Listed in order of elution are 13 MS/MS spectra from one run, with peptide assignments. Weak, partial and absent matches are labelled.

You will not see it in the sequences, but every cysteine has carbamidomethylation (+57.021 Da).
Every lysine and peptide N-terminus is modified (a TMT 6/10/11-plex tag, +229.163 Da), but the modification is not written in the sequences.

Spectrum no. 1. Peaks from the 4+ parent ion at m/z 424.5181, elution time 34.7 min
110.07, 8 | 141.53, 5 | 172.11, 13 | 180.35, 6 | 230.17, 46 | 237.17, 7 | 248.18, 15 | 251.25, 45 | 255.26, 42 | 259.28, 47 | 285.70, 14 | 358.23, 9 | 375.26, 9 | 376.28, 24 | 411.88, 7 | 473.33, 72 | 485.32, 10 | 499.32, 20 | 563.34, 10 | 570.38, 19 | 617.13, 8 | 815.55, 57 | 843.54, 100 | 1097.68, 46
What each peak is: 230.17 -> cleaved tag | 237.17 -> y2++ | 285.70 -> y3++ | 358.23 -> b1 | 376.28 -> y1 | 473.33 -> y2 | 499.32 -> b5++ | 563.34 -> b6++ | 570.38 -> y3 | 815.55 -> a3 | 843.54 -> b3
Plausible peptides:
  QQKPGQPPK - confident

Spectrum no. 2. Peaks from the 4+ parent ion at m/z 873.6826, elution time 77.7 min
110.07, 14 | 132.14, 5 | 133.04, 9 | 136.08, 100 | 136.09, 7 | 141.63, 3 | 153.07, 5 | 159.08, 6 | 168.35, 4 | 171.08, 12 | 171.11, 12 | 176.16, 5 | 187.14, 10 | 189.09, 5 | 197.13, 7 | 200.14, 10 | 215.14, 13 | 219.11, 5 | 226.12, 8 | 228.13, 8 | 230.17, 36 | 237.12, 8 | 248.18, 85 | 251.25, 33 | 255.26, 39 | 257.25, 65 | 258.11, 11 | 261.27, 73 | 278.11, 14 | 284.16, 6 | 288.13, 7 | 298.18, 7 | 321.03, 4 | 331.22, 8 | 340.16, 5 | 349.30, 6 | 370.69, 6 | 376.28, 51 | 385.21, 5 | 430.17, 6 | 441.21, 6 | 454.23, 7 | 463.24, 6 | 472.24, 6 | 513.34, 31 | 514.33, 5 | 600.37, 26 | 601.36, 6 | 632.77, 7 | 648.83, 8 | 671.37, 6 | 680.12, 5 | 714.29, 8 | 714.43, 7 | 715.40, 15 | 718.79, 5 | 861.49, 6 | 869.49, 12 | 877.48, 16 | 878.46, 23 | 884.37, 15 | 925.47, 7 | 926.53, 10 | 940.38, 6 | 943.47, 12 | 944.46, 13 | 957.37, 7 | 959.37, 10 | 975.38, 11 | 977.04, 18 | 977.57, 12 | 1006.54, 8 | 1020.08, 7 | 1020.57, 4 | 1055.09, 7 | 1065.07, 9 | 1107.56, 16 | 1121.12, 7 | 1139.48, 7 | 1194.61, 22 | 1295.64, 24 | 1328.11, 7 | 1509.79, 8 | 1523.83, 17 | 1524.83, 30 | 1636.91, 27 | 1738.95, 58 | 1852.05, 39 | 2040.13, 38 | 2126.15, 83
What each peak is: 110.07 -> imm(H) | 133.04 -> imm(C(cam)) | 136.08 -> imm(Y) | 230.17 -> cleaved tag | 331.22 -> b1 | 376.28 -> y1 | 513.34 -> y2 | 600.37 -> y3 | 715.40 -> y4 | 878.46 -> y5 | 925.47 -> b7-H2O | 943.47 -> b7 | 1006.54 -> y6 | 1107.56 -> y7 | 1194.61 -> y8 | 1295.64 -> y9 | 1509.79 -> y11
Plausible peptides:
  TPQNSADCTYNLSSTLTLTSTQYN(deam)SHK - probable

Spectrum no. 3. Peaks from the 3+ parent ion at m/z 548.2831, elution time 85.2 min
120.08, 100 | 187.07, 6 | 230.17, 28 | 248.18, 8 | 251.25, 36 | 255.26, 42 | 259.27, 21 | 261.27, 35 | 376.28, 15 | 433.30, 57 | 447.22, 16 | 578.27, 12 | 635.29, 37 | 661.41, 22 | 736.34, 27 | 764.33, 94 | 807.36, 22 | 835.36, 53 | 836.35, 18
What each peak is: 120.08 -> imm(F) | 187.07 -> internal-GE | 230.17 -> cleaved tag | 376.28 -> y1 | 433.30 -> y2 | 447.22 -> b2 | 578.27 -> b3 | 635.29 -> b4 | 661.41 -> y4 | 736.34 -> a5 | 764.33 -> b5 | 835.36 -> b6
Plausible peptides:
  GCMGEAFLN(deam)GK - probable

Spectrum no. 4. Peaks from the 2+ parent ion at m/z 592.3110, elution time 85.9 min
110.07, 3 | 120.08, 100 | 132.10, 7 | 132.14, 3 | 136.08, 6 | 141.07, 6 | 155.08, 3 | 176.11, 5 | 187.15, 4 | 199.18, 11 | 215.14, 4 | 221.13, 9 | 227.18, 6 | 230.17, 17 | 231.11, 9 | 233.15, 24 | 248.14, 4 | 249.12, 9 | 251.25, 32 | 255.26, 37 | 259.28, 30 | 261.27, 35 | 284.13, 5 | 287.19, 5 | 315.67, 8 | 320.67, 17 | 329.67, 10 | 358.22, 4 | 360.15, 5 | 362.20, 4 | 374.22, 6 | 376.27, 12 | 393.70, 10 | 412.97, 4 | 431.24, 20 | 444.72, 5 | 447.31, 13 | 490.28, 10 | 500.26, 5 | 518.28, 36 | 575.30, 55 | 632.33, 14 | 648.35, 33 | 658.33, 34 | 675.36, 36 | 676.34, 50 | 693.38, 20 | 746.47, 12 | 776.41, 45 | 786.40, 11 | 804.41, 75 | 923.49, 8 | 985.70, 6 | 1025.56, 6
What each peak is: 120.08 -> imm(F) | 132.10 -> y1 | 215.14 -> y2-H2O | 221.13 -> internal-FT-CO | 230.17 -> cleaved tag | 231.11 -> internal-FT-H2O | 233.15 -> y2 | 249.12 -> internal-FT | 287.19 -> b1 | 362.20 -> y3-H2O | 374.22 -> b2 | 431.24 -> b3 | 490.28 -> a4 | 500.26 -> b4-H2O | 518.28 -> b4 | 575.30 -> b5 | 648.35 -> a6 | 658.33 -> b6-H2O | 676.34 -> b6 | 776.41 -> a7 | 786.40 -> b7-H2O | 804.41 -> b7
Plausible peptides:
  GSGSGTQFTL - confident

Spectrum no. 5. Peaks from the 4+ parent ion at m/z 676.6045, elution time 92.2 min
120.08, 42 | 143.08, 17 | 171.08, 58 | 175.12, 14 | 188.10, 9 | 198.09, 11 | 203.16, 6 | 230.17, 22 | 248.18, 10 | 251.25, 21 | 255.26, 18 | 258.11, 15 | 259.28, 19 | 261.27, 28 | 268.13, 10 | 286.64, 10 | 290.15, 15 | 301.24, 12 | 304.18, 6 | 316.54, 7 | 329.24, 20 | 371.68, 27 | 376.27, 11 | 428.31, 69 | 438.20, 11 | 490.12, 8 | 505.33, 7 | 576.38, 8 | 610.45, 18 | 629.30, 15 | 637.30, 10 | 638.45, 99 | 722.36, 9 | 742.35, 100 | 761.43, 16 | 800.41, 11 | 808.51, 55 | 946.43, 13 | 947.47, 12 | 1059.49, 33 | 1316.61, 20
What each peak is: 120.08 -> imm(F) | 143.08 -> internal-AA | 171.08 -> internal-P(ox)G | 175.12 -> y1 | 230.17 -> cleaved tag | 258.11 -> internal-P(ox)GS | 268.13 -> internal-P(ox)GP | 286.64 -> y5++ | 301.24 -> a1 | 329.24 -> b1 | 371.68 -> y7++ | 428.31 -> b2 | 438.20 -> internal-P(ox)GPP(ox)G | 610.45 -> a4 | 629.30 -> y6 | 638.45 -> b4 | 742.35 -> y7 | 808.51 -> b6 | 946.43 -> y9 | 1059.49 -> y10 | 1316.61 -> y13
Plausible peptides:
  VVPLP(ox)GPP(ox)GAAGLP(ox)GSP(ox)GFP(ox)GPQGDR - unlikely

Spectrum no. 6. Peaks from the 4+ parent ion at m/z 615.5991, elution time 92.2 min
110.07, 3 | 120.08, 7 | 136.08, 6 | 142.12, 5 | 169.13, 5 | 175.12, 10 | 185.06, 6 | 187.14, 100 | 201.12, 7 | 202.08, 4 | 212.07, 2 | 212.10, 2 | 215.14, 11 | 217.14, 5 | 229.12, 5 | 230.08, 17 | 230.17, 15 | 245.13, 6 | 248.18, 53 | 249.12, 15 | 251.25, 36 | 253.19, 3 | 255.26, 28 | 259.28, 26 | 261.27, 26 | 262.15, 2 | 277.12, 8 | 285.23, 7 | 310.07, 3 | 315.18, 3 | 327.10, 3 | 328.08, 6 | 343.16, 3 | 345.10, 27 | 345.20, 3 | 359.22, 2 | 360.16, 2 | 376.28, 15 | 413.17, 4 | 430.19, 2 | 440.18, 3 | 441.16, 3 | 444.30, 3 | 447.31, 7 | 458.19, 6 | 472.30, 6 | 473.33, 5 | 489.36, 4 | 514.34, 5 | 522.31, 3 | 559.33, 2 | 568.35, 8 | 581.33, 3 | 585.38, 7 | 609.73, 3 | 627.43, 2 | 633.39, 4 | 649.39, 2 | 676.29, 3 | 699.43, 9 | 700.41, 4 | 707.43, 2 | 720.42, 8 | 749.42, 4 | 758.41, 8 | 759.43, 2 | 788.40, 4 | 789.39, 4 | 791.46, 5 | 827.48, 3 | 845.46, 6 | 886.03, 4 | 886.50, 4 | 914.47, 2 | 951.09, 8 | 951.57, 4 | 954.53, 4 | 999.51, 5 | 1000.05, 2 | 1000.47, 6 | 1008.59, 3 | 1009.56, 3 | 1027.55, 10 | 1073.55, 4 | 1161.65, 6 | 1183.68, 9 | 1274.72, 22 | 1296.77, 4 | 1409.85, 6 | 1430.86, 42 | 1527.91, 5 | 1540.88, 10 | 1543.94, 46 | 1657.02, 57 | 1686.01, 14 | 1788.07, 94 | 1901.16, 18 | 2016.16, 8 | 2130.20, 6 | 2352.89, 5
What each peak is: none made
Plausible peptides: unknown

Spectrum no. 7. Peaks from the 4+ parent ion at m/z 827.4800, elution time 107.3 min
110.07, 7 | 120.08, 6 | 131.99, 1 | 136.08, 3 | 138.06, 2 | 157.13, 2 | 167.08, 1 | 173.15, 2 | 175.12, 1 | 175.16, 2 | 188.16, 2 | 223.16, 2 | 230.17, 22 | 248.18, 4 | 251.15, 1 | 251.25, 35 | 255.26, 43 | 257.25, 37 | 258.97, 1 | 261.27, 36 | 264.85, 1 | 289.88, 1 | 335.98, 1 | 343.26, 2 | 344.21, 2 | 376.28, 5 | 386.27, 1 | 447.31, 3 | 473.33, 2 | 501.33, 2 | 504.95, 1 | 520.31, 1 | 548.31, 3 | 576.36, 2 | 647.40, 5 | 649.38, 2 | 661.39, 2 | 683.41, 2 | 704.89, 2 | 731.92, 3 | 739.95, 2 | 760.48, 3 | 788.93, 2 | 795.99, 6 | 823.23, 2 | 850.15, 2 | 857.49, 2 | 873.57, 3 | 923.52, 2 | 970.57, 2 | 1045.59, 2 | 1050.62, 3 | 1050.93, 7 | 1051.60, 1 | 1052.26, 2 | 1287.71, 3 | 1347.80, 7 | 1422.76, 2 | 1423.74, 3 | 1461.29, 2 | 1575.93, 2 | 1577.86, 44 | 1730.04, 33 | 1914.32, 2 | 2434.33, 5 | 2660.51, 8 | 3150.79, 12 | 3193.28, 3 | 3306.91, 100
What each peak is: 120.08 -> imm(F) | 230.17 -> cleaved tag | 344.21 -> b1 | 376.28 -> y1 | 447.31 -> y2 | 520.31 -> a3 | 548.31 -> b3 | 576.36 -> y3 | 647.40 -> y4 | 661.39 -> b4 | 731.92 -> b9++ | 760.48 -> y5 | 823.23 -> precursor-NH3++++ | 857.49 -> internal-PSVSKE | 873.57 -> y6 | 1347.80 -> b8 | 1577.86 -> b10 | 1730.04 -> y12 | 2434.33 -> b16 | 2660.51 -> b18 | 3306.91 -> precursor
Plausible peptides:
  NGFIQ(deam)SLKDDPSVSKEILAEAK - probable

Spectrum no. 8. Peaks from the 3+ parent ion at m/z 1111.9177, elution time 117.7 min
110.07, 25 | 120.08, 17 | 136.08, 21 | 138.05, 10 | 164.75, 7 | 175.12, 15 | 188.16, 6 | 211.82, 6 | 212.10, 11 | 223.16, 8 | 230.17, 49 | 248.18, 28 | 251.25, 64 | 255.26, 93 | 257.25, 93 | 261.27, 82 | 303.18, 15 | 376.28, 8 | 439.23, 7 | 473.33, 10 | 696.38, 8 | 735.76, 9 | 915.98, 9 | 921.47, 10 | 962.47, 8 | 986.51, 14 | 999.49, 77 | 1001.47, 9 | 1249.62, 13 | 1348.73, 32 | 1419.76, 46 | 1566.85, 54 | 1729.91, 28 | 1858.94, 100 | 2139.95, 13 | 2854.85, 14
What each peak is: 110.07 -> imm(H) | 120.08 -> imm(F) | 136.08 -> imm(Y) | 175.12 -> y1 | 212.10 -> internal-PN | 230.17 -> cleaved tag | 303.18 -> y2 | 439.23 -> internal-PNLN | 921.47 -> b11-NH3++ | 986.51 -> b12++ | 999.49 -> y8 | 1249.62 -> y10 | 1348.73 -> b7 | 1419.76 -> b8 | 1566.85 -> b9 | 1729.91 -> b10 | 1858.94 -> b11
Plausible peptides:
  FNKEQQ(deam)NAFYEILHLPNLNEEQR - unlikely
  FNKEQQN(deam)AFYEILHLPNLNEEQR - unlikely
  FNKEQ(deam)QNAFYEILHLPNLNEEQR - unlikely
  FN(deam)KEQQNAFYEILHLPNLNEEQR - unlikely
Positional isomers that this scan does not fully resolve.

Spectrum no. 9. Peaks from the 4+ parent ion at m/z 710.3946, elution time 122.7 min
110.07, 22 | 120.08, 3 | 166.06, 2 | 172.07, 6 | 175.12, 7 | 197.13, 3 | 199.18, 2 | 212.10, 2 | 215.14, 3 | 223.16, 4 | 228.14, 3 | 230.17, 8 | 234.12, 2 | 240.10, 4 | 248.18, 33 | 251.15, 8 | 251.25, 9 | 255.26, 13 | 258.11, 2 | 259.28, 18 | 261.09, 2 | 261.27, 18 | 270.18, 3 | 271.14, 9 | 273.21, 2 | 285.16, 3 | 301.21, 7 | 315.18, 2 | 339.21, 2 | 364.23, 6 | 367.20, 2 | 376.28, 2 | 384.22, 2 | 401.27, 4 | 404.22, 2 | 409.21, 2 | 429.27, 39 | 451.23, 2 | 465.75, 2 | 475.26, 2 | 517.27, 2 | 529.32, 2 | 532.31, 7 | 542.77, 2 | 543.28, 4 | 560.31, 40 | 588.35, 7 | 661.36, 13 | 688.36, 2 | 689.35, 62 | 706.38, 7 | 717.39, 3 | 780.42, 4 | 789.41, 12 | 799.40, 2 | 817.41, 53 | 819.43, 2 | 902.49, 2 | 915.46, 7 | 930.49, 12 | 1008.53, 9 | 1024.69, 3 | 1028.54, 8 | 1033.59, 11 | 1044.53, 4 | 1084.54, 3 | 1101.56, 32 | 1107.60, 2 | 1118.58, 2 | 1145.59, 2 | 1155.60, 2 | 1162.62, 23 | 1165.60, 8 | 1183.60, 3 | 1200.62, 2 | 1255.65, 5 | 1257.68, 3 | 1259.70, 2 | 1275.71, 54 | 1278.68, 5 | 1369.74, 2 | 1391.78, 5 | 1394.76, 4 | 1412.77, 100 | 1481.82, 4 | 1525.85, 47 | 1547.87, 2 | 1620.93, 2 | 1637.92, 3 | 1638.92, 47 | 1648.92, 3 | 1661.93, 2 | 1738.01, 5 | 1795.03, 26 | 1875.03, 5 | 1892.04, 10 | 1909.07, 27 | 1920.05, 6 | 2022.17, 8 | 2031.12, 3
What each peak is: none made
Plausible peptides: none found

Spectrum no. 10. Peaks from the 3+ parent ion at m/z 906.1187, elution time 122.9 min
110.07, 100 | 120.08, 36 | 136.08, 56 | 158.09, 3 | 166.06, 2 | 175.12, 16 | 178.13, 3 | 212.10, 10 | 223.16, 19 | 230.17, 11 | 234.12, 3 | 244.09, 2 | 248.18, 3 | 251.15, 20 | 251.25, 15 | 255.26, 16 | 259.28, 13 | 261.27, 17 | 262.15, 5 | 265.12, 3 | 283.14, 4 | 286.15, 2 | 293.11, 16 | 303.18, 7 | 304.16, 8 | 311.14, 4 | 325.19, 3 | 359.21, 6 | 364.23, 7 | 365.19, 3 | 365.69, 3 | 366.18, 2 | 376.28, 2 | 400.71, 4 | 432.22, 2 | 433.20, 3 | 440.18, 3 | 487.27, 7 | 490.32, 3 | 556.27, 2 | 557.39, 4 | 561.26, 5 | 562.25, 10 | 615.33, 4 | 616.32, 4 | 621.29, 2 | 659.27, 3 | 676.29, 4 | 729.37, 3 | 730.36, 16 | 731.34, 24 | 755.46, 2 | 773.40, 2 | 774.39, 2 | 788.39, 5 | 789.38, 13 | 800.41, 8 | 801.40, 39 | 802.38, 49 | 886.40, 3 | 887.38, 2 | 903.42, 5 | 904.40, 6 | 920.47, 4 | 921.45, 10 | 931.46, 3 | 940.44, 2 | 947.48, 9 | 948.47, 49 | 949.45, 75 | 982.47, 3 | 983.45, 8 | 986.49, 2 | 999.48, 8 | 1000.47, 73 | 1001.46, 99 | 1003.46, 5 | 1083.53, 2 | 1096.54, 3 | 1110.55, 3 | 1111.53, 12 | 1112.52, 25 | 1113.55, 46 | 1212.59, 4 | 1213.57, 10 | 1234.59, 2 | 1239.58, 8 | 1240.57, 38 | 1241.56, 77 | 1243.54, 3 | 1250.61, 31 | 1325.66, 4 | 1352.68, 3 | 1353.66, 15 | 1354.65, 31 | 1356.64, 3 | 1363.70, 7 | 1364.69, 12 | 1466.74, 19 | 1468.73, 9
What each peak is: 110.07 -> imm(H) | 120.08 -> imm(F) | 136.08 -> imm(Y) | 158.09 -> y1-NH3 | 175.12 -> y1 | 212.10 -> internal-PN | 223.16 -> internal-LH-CO | 230.17 -> cleaved tag | 244.09 -> internal-QN(deam) | 251.15 -> internal-LH | 265.12 -> internal-YE-CO | 283.14 -> internal-FY-CO | 286.15 -> y2-NH3 | 293.11 -> internal-YE | 303.18 -> y2 | 311.14 -> internal-FY | 325.19 -> internal-LPN | 359.21 -> b1 | 364.23 -> internal-ILH | 432.22 -> y3 | 487.27 -> b2 | 561.26 -> y4 | 615.33 -> b3 | 659.27 -> y5-NH3 | 676.29 -> y5 | 730.36 -> b4 | 773.40 -> a5 | 789.38 -> y6 | 801.40 -> b5 | 886.40 -> y7-NH3 | 903.42 -> y7 | 920.47 -> a6 | 948.47 -> b6 | 982.47 -> y8-H2O | 983.45 -> y8-NH3 | 1000.47 -> y8 | 1083.53 -> a7 | 1096.54 -> y9-NH3 | 1111.53 -> b7 | 1113.55 -> y9 | 1212.59 -> a8 | 1240.57 -> b8 | 1250.61 -> y10 | 1325.66 -> a9 | 1353.66 -> b9 | 1363.70 -> y11 | 1466.74 -> b10
Plausible peptides:
  EQQN(deam)AFYEILHLPNLN(deam)EEQR - possible
  EQQN(deam)AFYEILHLPNLNEEQ(deam)R - unlikely
  EQQ(deam)NAFYEILHLPNLN(deam)EEQR - unlikely
  EQQ(deam)NAFYEILHLPNLNEEQ(deam)R - unlikely
Positional isomers that this scan does not fully resolve.

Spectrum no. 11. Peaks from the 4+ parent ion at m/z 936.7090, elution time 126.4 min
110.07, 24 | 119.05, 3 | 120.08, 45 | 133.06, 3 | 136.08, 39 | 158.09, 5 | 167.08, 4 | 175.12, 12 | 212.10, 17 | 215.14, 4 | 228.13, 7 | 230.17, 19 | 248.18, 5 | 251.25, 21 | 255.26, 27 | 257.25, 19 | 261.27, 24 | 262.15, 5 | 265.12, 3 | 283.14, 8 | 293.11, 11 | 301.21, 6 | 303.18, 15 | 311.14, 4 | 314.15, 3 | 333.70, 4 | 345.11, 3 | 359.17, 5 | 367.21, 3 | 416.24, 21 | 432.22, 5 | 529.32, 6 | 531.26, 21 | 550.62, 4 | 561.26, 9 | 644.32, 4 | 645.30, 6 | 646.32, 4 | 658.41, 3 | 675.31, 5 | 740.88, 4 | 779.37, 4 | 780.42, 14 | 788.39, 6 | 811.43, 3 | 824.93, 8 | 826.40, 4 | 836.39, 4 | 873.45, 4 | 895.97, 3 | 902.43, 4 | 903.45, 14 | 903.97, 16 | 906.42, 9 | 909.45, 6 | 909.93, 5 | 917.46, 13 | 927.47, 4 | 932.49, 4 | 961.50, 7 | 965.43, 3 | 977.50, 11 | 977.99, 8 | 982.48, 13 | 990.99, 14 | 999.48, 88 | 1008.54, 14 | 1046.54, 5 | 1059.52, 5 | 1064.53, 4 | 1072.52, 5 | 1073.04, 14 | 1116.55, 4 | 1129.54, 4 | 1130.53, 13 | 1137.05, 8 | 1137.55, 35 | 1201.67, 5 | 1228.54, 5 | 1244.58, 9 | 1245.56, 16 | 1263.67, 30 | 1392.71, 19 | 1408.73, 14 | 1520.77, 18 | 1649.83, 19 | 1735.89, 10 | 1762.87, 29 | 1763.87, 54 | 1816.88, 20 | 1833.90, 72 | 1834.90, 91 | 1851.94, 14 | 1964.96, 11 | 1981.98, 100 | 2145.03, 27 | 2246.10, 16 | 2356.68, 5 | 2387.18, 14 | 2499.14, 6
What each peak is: 120.08 -> imm(F) | 136.08 -> imm(Y) | 158.09 -> y1-NH3 | 175.12 -> y1 | 230.17 -> cleaved tag | 301.21 -> b1 | 303.18 -> y2 | 345.11 -> internal-DN(deam)N | 359.17 -> internal-LNM | 416.24 -> b2 | 432.22 -> y3 | 531.26 -> b3 | 561.26 -> y4 | 645.30 -> b4 | 675.31 -> y5 | 788.39 -> y6 | 902.43 -> y7 | 906.42 -> b6 | 917.46 -> b12++ | 990.99 -> b13++ | 999.48 -> y8 | 1072.52 -> b14++ | 1130.53 -> y9 | 1137.05 -> b15++ | 1137.55 -> b15++ isotope | 1244.58 -> y10 | 1263.67 -> b7 | 1392.71 -> b8 | 1520.77 -> b9 | 1762.87 -> b11 | 1763.87 -> b11 isotope | 1816.88 -> b12-NH3 | 1833.90 -> b12 | 1834.90 -> b12 isotope
Plausible peptides:
  ADN(deam)NFNKEQQNAFYEILNMPNLNEEQR via the M+1 peak - possible
  ADN(deam)NFNKEQQNAFYEILN(deam)MPNLNEEQR - unlikely

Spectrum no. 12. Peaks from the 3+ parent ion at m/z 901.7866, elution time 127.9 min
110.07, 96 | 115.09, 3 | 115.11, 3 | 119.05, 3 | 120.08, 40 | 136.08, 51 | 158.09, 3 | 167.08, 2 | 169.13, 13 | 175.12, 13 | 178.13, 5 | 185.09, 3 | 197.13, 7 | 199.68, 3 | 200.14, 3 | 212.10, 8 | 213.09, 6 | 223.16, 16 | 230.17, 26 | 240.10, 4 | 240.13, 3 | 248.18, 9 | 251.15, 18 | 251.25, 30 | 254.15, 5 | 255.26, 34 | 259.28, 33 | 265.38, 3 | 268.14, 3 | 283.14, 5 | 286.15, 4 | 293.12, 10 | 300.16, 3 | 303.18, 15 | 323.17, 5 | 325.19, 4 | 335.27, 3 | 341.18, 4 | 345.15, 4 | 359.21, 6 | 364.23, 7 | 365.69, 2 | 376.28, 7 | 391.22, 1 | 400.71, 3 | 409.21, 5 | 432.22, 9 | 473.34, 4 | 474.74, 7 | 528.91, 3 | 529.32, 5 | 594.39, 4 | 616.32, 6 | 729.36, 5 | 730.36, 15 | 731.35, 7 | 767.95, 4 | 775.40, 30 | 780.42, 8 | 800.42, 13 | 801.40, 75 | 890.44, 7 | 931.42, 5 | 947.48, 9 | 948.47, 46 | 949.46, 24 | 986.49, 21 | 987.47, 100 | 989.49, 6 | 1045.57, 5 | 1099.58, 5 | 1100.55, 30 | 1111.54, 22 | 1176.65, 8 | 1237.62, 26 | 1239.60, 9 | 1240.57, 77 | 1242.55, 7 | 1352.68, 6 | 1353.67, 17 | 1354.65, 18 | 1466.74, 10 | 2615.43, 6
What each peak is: 110.07 -> imm(H) | 120.08 -> imm(F) | 136.08 -> imm(Y) | 158.09 -> y1-NH3 | 175.12 -> y1 | 185.09 -> internal-PN(deam)-CO | 213.09 -> internal-PN(deam) | 223.16 -> internal-LH-CO | 230.17 -> cleaved tag | 251.15 -> internal-LH | 286.15 -> y2-NH3 | 293.12 -> internal-YE | 303.18 -> y2 | 359.21 -> b1 | 364.23 -> internal-ILH | 432.22 -> y3 | 616.32 -> b3 | 730.36 -> b4 | 775.40 -> y6 | 801.40 -> b5 | 890.44 -> y7 | 948.47 -> b6 | 987.47 -> y8 | 1100.55 -> y9 | 1111.54 -> b7 | 1237.62 -> y10 | 1240.57 -> b8 | 1353.67 -> b9 | 1466.74 -> b10
Plausible peptides:
  EQQ(deam)NAFYEILHLPN(deam)LTEEQR - possible
  EQ(deam)QNAFYEILHLPN(deam)LTEEQR - possible
Positional isomers that this scan does not fully resolve.

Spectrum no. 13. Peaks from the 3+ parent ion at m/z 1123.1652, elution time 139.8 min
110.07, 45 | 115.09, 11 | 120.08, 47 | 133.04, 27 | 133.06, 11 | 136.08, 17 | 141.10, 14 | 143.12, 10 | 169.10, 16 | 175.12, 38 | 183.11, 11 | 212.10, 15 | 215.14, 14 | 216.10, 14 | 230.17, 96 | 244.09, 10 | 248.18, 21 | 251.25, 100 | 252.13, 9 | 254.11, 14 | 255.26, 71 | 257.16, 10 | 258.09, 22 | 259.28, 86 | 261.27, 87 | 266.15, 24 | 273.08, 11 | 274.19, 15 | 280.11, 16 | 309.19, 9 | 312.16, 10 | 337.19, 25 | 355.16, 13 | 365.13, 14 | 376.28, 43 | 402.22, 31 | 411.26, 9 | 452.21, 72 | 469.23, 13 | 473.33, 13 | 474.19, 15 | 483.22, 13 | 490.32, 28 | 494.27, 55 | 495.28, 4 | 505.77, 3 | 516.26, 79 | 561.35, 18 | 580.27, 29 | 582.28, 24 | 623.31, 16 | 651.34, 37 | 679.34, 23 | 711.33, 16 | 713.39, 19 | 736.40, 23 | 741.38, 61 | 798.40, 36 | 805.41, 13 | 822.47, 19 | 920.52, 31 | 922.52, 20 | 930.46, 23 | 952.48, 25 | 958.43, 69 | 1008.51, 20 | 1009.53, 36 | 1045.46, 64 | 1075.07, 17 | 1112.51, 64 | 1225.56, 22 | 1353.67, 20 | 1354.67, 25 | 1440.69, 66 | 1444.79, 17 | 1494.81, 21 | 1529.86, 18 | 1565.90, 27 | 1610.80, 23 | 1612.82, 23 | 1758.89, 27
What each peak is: 120.08 -> imm(F) | 133.04 -> imm(C(cam)) | 136.08 -> imm(Y) | 175.12 -> y1 | 230.17 -> cleaved tag | 257.16 -> y2-NH3 | 274.19 -> y2 | 312.16 -> y5++ | 365.13 -> internal-CFG | 402.22 -> b2 | 494.27 -> y4 | 516.26 -> b3 | 623.31 -> y5 | 736.40 -> y6 | 741.38 -> b5 | 798.40 -> b6 | 952.48 -> y8 | 958.43 -> b7 | 1045.46 -> b8 | 1112.51 -> y9 | 1225.56 -> y10 | 1440.69 -> y12 | 1610.80 -> y14
Plausible peptides:
  GDNPQGCSPCFCFGLSQLCSELEGYVR via the M+1 peak - confident

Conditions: In terms of species, the sample is from Mus musculus. Sample details: material: small intestinal organoids. Digestion protease: trypsin. Spectra from Orbitrap Exploris 480.